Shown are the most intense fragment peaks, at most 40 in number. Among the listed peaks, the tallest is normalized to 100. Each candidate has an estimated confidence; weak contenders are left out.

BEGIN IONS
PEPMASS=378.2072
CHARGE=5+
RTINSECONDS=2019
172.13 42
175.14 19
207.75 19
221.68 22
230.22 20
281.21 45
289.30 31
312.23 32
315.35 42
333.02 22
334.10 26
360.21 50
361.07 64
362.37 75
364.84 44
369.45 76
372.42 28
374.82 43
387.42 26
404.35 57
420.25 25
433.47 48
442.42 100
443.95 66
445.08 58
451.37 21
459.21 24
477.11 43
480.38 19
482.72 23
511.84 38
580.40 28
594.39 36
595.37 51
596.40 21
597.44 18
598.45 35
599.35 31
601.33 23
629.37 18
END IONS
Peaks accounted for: y1+ = 175.14; y2+ = 312.23; y3+ = 459.21; y3++ = 230.22; y5+ = 629.37; y6++ = 364.84; y7++ = 433.47; y7+++ = 289.30; y9+++ = 361.07; y10++ = 598.45; y12+++ = 482.72; b1+ = 442.42; b1++ = 221.68; b4++ = 404.35; b6++ = 511.84; b7++ = 580.40; b7+++ = 387.42; prec-H2O^5 = 374.82
Assignment: [TMTpro]-HLHDSQHVAVFHR (99%)
Elemental formula: C78[13C]7H128N26[15N]2O21
Monoisotopic mass: 1885.9984 Da
Mass error: +0.6 ppm
Source protein: Palmitoyl thioesterase CPT1C (CPT1C, Q8TCG5)
Residues: 326-338
Taxon: Homo sapiens
Order not fixed by the main ion series: L2-H3, S5-Q6, A9-V10

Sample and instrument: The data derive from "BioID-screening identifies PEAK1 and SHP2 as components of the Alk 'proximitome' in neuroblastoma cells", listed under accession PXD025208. The sample originates from Homo sapiens. Sample conditions: strain: neuroblastoma cell line expressing inducible ALK-BirA*; material: cells; extract: streptavidin pull-down of biotinylated proteins. Protease used: trypsin. Instrument used: Orbitrap Fusion Lumos. Fragmentation used: CID. Low-resolution MS/MS; allow 0.5 m/z on fragment masses.